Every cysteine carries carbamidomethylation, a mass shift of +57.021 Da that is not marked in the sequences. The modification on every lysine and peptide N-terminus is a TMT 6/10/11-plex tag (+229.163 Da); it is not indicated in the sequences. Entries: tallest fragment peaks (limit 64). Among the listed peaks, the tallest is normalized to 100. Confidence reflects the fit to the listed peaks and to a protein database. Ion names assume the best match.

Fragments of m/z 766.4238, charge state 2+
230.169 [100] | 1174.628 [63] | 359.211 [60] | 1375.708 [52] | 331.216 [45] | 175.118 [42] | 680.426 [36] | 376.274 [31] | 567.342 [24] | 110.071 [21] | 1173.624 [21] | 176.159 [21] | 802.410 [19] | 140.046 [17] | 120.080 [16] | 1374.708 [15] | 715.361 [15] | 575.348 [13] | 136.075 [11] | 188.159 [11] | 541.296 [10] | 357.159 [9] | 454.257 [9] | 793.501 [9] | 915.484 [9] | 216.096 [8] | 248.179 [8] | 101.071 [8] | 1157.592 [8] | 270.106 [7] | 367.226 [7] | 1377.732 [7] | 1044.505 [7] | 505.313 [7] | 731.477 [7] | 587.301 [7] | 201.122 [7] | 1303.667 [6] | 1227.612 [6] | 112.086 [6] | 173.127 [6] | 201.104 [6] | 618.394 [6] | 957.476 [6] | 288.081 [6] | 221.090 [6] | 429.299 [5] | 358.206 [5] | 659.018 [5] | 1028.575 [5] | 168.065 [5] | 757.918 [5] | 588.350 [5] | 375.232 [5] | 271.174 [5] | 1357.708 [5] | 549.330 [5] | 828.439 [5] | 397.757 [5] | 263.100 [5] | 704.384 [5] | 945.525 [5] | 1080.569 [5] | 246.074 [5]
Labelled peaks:
| m/z | ion |
|---|---|
| 175.12 | y1 +R |
| 375.23 | y3 +SI |
| 575.35 | y5 +SL |
| 704.38 | y6 +E |
| 945.53 | y8 +QL |
| 1173.62 | y10 +PM |
| 359.21 | b1 +E |
| 587.30 | b3 +PM |
| 715.36 | b4 +Q |
| 828.44 | b5 +L |
| 957.48 | b6 +E |
| 1044.51 | b7 +S |
| 1157.59 | b8 +L |
| 1357.71 | b10 +SI |
| 271.17 | y2-NH3 |
| 358.21 | y3-NH3 |
| 1227.61 | b9-NH3 |
| 331.22 | a1 |
| 757.92 | parent-NH3++ |
| 357.16 | internal-PMQ |
| 101.07 | imm. Q |
| 112.09 | imm. R-NH3 |
| 230.17 | cleaved tag |
Candidates:
- EPMQLESLSIR, confident
Formula: C63[13C]4H115N16[15N]O21S; Precursor mass error: +3.4 ppm; Precursor neutral mass: 1530.833 Da; Order not shown by the fragments: P2-M3, S9-I10

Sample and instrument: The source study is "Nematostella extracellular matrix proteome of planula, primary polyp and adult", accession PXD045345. Sample origin: Nematostella vectensis. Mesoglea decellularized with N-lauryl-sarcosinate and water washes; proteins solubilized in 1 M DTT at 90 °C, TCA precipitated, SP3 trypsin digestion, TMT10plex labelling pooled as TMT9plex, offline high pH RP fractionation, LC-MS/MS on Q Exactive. Sample conditions: material: decellularized mesoglea (extracellular matrix). For digestion, trypsin was used. Instrument used: Q Exactive.